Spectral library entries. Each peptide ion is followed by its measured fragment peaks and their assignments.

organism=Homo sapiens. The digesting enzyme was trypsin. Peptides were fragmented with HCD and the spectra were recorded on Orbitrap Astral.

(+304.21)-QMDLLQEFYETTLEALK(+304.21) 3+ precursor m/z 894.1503
mz 120.080 intensity 38 = immonium F
mz 155.121 intensity 17
mz 159.091 intensity 32
mz 195.080 intensity 11
mz 230.170 intensity 24
mz 255.147 intensity 11
mz 293.117 intensity 11
mz 300.063 intensity 14
mz 318.180 intensity 14
mz 327.069 intensity 22
mz 331.159 intensity 12
mz 346.161 intensity 11
mz 396.198 intensity 10
mz 396.715 intensity 27
mz 406.160 intensity 14
mz 420.172 intensity 19
mz 433.272 intensity 13 = b1
mz 445.190 intensity 13
mz 451.319 intensity 29 = y1
mz 453.257 intensity 40
mz 481.258 intensity 16
mz 484.192 intensity 18
mz 504.283 intensity 10
mz 508.278 intensity 14
mz 517.791 intensity 27
mz 521.284 intensity 12
mz 523.324 intensity 17
mz 551.210 intensity 11
mz 564.396 intensity 10 = y2
mz 567.307 intensity 13
mz 581.810 intensity 16
mz 679.344 intensity 66 = b3
mz 725.437 intensity 14
mz 732.460 intensity 23
mz 756.043 intensity 13
mz 757.191 intensity 14
mz 792.422 intensity 100 = b4
mz 841.464 intensity 19
mz 848.462 intensity 20
mz 861.510 intensity 47
mz 877.565 intensity 25 = y5
mz 889.528 intensity 16
mz 904.502 intensity 28
mz 905.507 intensity 41 = b5
mz 909.516 intensity 29
mz 910.491 intensity 10
mz 941.017 intensity 39
mz 1029.549 intensity 24
mz 1033.568 intensity 39 = b6
mz 1052.557 intensity 17
mz 1087.641 intensity 19
mz 1090.452 intensity 22
mz 1112.379 intensity 13
mz 1134.565 intensity 12
mz 1158.072 intensity 41
mz 1162.604 intensity 26 = b7
mz 1253.939 intensity 16
mz 1288.976 intensity 22
mz 1309.672 intensity 12 = b8
mz 1310.694 intensity 21
mz 1433.698 intensity 41
mz 1516.799 intensity 14
mz 1529.795 intensity 47
mz 1629.503 intensity 10
Est. probability: 0.99

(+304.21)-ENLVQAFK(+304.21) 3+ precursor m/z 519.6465
mz 110.070 intensity 4
mz 117.101 intensity 3
mz 120.081 intensity 26 = immonium F
mz 155.082 intensity 8
mz 159.090 intensity 3
mz 200.102 intensity 5 = QA internal
mz 228.135 intensity 6 = NL internal
mz 230.169 intensity 9
mz 232.178 intensity 3
mz 252.145 intensity 4
mz 299.171 intensity 4 = VQA internal
mz 304.231 intensity 4
mz 305.213 intensity 9 = tag ion
mz 315.694 intensity 3
mz 330.143 intensity 3
mz 342.668 intensity 3
mz 380.733 intensity 4
mz 390.237 intensity 8
mz 399.242 intensity 8 = y4^2
mz 406.265 intensity 16 = a1
mz 416.241 intensity 4
mz 416.760 intensity 7
mz 418.299 intensity 4
mz 419.257 intensity 3
mz 420.246 intensity 7
mz 434.255 intensity 75 = b1
mz 444.760 intensity 3
mz 450.316 intensity 10
mz 451.319 intensity 65 = y1
mz 464.249 intensity 3
mz 468.364 intensity 3
mz 480.281 intensity 11
mz 491.346 intensity 7
mz 501.335 intensity 8
mz 548.299 intensity 96 = b2
mz 550.969 intensity 5
mz 553.807 intensity 4
mz 554.355 intensity 4
mz 580.379 intensity 4 = y2-H2O
mz 598.387 intensity 53 = y2
mz 633.389 intensity 21 = a3
mz 640.344 intensity 3
mz 643.367 intensity 5 = b3-H2O
mz 660.381 intensity 6
mz 661.384 intensity 100 = b3
mz 663.046 intensity 3
mz 666.846 intensity 3
mz 669.425 intensity 41 = y3
mz 748.343 intensity 4
mz 760.451 intensity 32 = b4
mz 779.474 intensity 3 = y4-H2O
mz 780.462 intensity 11 = y4-NH3
mz 797.483 intensity 15 = y4
mz 832.506 intensity 3
mz 837.912 intensity 3
mz 857.464 intensity 6
mz 866.482 intensity 4
mz 867.492 intensity 6
mz 885.522 intensity 3
mz 888.507 intensity 6 = b5
mz 903.545 intensity 6
mz 956.191 intensity 4
mz 968.517 intensity 4
mz 969.021 intensity 6
Est. probability: 0.99

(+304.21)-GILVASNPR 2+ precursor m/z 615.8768
mz 110.070 intensity 19
mz 112.086 intensity 9 = immonium R-NH3
mz 115.086 intensity 7
mz 140.081 intensity 10
mz 185.164 intensity 7
mz 230.171 intensity 19
mz 233.179 intensity 14
mz 255.144 intensity 46 = y2-NH3
mz 272.172 intensity 25 = y2
mz 306.217 intensity 7
mz 315.187 intensity 5
mz 323.226 intensity 11
mz 362.235 intensity 15 = b1
mz 371.730 intensity 6
mz 428.236 intensity 6
mz 438.209 intensity 9
mz 447.321 intensity 5 = a2
mz 451.319 intensity 12
mz 470.822 intensity 5
mz 475.320 intensity 9 = b2
mz 486.273 intensity 6
mz 494.257 intensity 5
mz 499.340 intensity 5
mz 536.307 intensity 7
mz 540.825 intensity 5
mz 544.281 intensity 5 = y5
mz 564.811 intensity 7
mz 588.403 intensity 20 = b3
mz 627.349 intensity 5
mz 643.355 intensity 7 = y6
mz 675.931 intensity 7
mz 687.469 intensity 15 = b4
mz 724.946 intensity 10
mz 731.425 intensity 9
mz 756.436 intensity 17 = y7
mz 758.506 intensity 13 = b5
mz 812.898 intensity 7
mz 816.147 intensity 8
mz 827.529 intensity 11 = b6-H2O
mz 831.491 intensity 6
mz 869.524 intensity 5 = y8
mz 896.026 intensity 5
mz 926.544 intensity 8
mz 941.577 intensity 6 = b7-H2O
mz 959.585 intensity 7 = b7
mz 983.575 intensity 5
mz 997.593 intensity 7
mz 998.571 intensity 7
mz 1001.579 intensity 6
mz 1052.595 intensity 9
mz 1055.592 intensity 13
mz 1056.613 intensity 5
mz 1057.626 intensity 9
mz 1058.609 intensity 7
mz 1068.614 intensity 15
mz 1069.612 intensity 77
mz 1070.614 intensity 100
mz 1072.616 intensity 14
mz 1073.621 intensity 68
mz 1075.630 intensity 71
mz 1097.613 intensity 8
mz 1099.627 intensity 7
mz 1257.509 intensity 5
mz 1522.687 intensity 7
Est. probability: 0.99

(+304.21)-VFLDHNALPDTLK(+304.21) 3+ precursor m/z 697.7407
mz 110.071 intensity 52 = immonium H
mz 136.075 intensity 21
mz 158.093 intensity 9 = NA-CO internal
mz 186.087 intensity 7 = NA internal
mz 213.089 intensity 7
mz 230.169 intensity 15
mz 238.101 intensity 7
mz 252.109 intensity 12 = HN internal
mz 300.124 intensity 7
mz 305.134 intensity 9
mz 323.144 intensity 6 = HNA internal
mz 324.203 intensity 7
mz 377.772 intensity 6
mz 381.210 intensity 8
mz 395.722 intensity 9
mz 404.285 intensity 12 = b1
mz 407.151 intensity 11
mz 426.771 intensity 10
mz 438.265 intensity 13
mz 444.766 intensity 8
mz 445.234 intensity 7
mz 451.320 intensity 23 = y1
mz 458.763 intensity 49 = b5^2
mz 470.288 intensity 11
mz 489.369 intensity 7
mz 506.277 intensity 14
mz 506.778 intensity 28 = b6-H2O^2
mz 515.277 intensity 8
mz 515.784 intensity 100 = b6^2
mz 527.278 intensity 7
mz 551.300 intensity 94 = b7^2
mz 551.354 intensity 15 = b2
mz 565.369 intensity 7
mz 566.256 intensity 6
mz 617.398 intensity 7
mz 626.356 intensity 19
mz 642.193 intensity 9
mz 655.364 intensity 13
mz 660.345 intensity 8
mz 665.448 intensity 28 = y3
mz 667.873 intensity 36
mz 688.420 intensity 9
mz 691.851 intensity 13
mz 706.364 intensity 7
mz 716.394 intensity 14
mz 728.920 intensity 12
mz 744.838 intensity 10
mz 752.208 intensity 8
mz 778.913 intensity 12
mz 779.460 intensity 18 = b4
mz 785.402 intensity 7
mz 804.351 intensity 6
mz 859.511 intensity 7 = y5-H2O
mz 877.526 intensity 42 = y5
mz 881.459 intensity 6
mz 910.497 intensity 9
mz 947.513 intensity 14
mz 959.047 intensity 9
mz 1085.595 intensity 6
mz 1210.037 intensity 9
mz 1232.695 intensity 13
mz 1233.664 intensity 7
mz 1324.729 intensity 9
mz 1686.881 intensity 9
Est. probability: 0.99

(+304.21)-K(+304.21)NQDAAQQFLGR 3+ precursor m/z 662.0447
mz 110.071 intensity 23
mz 136.075 intensity 30
mz 175.118 intensity 31 = y1
mz 179.170 intensity 14
mz 230.169 intensity 43
mz 232.176 intensity 14
mz 233.182 intensity 11
mz 438.740 intensity 18
mz 439.570 intensity 13
mz 439.608 intensity 18
mz 451.319 intensity 26
mz 452.236 intensity 19
mz 490.309 intensity 24 = b3^2
mz 502.281 intensity 14
mz 503.034 intensity 14
mz 535.326 intensity 11
mz 547.825 intensity 12 = b4^2
mz 555.821 intensity 19
mz 564.402 intensity 11
mz 568.865 intensity 12
mz 576.380 intensity 13
mz 598.288 intensity 15
mz 602.257 intensity 12
mz 627.382 intensity 12
mz 631.379 intensity 12
mz 641.364 intensity 18
mz 644.709 intensity 11
mz 682.890 intensity 30 = b7^2
mz 718.430 intensity 15
mz 748.408 intensity 19 = y6
mz 758.020 intensity 14
mz 767.437 intensity 13
mz 772.407 intensity 14
mz 776.936 intensity 11
mz 849.417 intensity 31
mz 857.934 intensity 21
mz 868.839 intensity 12
mz 868.979 intensity 13
mz 876.471 intensity 16
mz 880.993 intensity 13
mz 888.445 intensity 12
mz 890.479 intensity 83 = y8
mz 903.488 intensity 18
mz 905.518 intensity 16 = b11^2
mz 905.989 intensity 21
mz 911.497 intensity 37
mz 911.995 intensity 100
mz 915.002 intensity 82
mz 937.512 intensity 12
mz 959.489 intensity 11
mz 1005.506 intensity 33 = y9
mz 1101.650 intensity 14
mz 1115.664 intensity 16
mz 1247.616 intensity 33 = y11
mz 1598.856 intensity 15
mz 1644.804 intensity 11
mz 1659.861 intensity 15
mz 1661.843 intensity 54
mz 1663.836 intensity 31
mz 1669.901 intensity 18
mz 1671.864 intensity 19
mz 1673.890 intensity 67
mz 1675.884 intensity 18
mz 1695.839 intensity 11
Est. probability: 0.99